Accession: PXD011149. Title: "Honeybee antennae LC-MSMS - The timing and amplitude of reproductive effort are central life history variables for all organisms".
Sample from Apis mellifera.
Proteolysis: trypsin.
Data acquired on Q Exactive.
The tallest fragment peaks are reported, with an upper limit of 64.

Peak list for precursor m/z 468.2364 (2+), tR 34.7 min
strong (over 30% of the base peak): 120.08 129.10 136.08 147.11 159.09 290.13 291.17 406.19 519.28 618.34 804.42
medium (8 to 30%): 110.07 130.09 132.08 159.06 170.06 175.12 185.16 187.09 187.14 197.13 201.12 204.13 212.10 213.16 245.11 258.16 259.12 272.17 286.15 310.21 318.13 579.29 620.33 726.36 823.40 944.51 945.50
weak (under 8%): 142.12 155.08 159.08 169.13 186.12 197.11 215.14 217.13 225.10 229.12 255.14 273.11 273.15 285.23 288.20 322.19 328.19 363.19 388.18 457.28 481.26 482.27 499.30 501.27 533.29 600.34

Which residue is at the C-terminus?
Lysine (K).

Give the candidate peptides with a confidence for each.
MWVLDSGK (99%)

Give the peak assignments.
147.11: y1; 204.13: y2; 291.17: y3; 406.19: y4; 519.28: y5; 618.34: y6; 804.42: y7; 318.13: b2; 129.10: y1-18; 130.09: y1-17; 186.12: y2-18; 273.15: y3-18; 388.18: y4-18; 501.27: y5-18; 600.34: y6-18; 290.13: a2; 185.16: int(VL-28); 201.12: int(LD-28); 213.16: int(VL); 229.12: int(LD); 258.16: int(WV-28); 286.15: int(WV); 328.19: int(VLD); 159.09: Imm-W

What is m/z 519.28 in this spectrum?
m/z 519.28 is due to y5, that is, the last 5 residues (LDSGK), charge 1+.

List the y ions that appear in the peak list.
y1, y2, y3, y4, y5, y6 and y7.

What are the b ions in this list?
b2.

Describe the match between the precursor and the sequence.
The m/z calculates to 468.2364, so the error is 0.0 ppm.